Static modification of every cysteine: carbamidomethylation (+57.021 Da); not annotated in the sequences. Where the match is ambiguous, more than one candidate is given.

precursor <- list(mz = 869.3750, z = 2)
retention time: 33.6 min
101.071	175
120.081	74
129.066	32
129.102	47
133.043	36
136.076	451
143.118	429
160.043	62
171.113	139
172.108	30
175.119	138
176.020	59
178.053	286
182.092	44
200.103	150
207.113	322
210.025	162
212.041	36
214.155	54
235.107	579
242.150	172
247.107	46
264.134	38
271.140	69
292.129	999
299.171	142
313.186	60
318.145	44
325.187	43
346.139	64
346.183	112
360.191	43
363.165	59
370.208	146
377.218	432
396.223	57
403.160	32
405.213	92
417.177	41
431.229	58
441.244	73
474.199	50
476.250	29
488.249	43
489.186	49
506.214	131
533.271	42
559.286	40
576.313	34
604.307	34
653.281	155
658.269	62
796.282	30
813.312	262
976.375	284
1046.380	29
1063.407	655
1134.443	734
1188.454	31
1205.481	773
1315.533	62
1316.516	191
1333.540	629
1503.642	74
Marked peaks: 175.119 is y1, 346.183 is y3, 506.214 is y4, 653.281 is y5, 813.312 is y6, 976.375 is y7, 1063.407 is y8, 1134.443 is y9, 1205.481 is y10, 1333.540 is y11, 1503.642 is y13, 235.107 is b2, 292.129 is b3, 405.213 is b4, 533.271 is b5, 604.307 is b6, 489.186 is y4-NH3, 796.282 is y6-NH3, 1046.380 is y8-NH3, 1188.454 is y10-NH3, 1315.533 is y11-H2O, 1316.516 is y11-NH3, 658.269 is y11-H2O(2+), 207.113 is a2, 264.134 is a3, 377.218 is a4, 576.313 is a6, 129.066 is AG internal, 143.118 is GI-CO internal, 171.113 is GI internal, 172.108 is QA-CO internal, 200.103 is QA internal, 214.155 is IQ-CO internal, 242.150 is IQ internal, 271.140 is QAA internal, 299.171 is GIQ internal, 313.186 is IQA internal, 370.208 is AGIQ internal, 101.071 is immonium Q, 120.081 is immonium F, 133.043 is immonium C(cam), 136.076 is immonium Y
Candidate sequences:
#1 YAGIQAASYCFCGNR [99%]
Modified residues: only the fixed ones
Formula: C74H108N22O23S2
Calculated monoisotopic mass: 1736.7399 Da
Mass error: -2.6 ppm
Intensity explained: 87%
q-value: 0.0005

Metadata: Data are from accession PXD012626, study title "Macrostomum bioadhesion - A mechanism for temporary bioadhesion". organism=Macrostomum lignano. Recorded for this sample: strain: DV1; material: adhesive footprints. Digestion protease: trypsin. Run on Q Exactive, fragmented with HCD.